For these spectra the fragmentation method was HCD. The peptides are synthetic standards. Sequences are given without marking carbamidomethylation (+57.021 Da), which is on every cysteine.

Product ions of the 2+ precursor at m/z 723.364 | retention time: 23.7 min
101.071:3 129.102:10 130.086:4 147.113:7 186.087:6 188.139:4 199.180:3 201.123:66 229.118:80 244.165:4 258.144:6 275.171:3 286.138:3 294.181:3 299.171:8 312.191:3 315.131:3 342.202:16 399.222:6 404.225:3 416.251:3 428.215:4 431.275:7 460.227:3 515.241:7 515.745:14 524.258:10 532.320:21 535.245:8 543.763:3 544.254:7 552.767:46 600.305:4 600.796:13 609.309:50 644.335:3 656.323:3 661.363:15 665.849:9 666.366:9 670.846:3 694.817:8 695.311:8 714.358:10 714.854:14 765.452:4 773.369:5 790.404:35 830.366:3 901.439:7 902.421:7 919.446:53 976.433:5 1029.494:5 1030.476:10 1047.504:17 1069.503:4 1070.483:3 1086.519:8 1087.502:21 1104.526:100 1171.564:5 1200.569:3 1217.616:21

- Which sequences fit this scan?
  DLLGQEEETRQK (prob. 99%)

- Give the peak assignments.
  imm(Q) (101.071); y1-H2O (129.102); y1-NH3 (130.086); y1 (147.113); GQ internal (186.087); a2 (201.123); b2 (229.118); y2-NH3 (258.144); y2 (275.171); LGQ internal (299.171); GQE internal (315.131); b3 (342.202); b4 (399.222); LGQE internal (428.215); y3 (431.275); y7²⁺ (460.227); y8-NH3²⁺ (515.745); y8²⁺ (524.258); y4 (532.320); y9-H2O²⁺ (543.763); y9-NH3²⁺ (544.254); y9²⁺ (552.767); y10-H2O²⁺ (600.305); y10-NH3²⁺ (600.796); y10²⁺ (609.309); y5-NH3 (644.335); b6 (656.323); y5 (661.363); y11²⁺ (665.849); precursor-H2O²⁺ (714.358); precursor-NH3²⁺ (714.854); y6 (790.404); y7-H2O (901.439); y7-NH3 (902.421); y7 (919.446); y8-H2O (1029.494); y8-NH3 (1030.476); y8 (1047.504); y9-H2O (1086.519); y9-NH3 (1087.502); y9 (1104.526); b10 (1171.564); y10 (1217.616)

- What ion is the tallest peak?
  That's y9 at m/z 1104.526, in other words the last 9 residues (GQEEETRQK), charge 1+.

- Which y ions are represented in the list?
  y1, y2, y3, y4, y5, y6, y7, y8, y9, y10 and y11.